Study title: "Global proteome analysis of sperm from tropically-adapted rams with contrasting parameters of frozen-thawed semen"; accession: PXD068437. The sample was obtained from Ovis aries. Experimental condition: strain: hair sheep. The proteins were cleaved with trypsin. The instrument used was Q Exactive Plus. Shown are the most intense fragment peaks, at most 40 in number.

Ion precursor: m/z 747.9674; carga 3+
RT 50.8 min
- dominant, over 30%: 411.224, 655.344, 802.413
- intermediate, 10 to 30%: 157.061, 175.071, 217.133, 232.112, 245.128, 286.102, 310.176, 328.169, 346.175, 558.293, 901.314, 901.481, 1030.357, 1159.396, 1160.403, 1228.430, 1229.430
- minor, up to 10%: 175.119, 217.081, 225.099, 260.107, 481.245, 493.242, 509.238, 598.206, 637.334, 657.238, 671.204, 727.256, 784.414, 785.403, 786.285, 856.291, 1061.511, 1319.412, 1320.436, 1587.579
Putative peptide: no confident match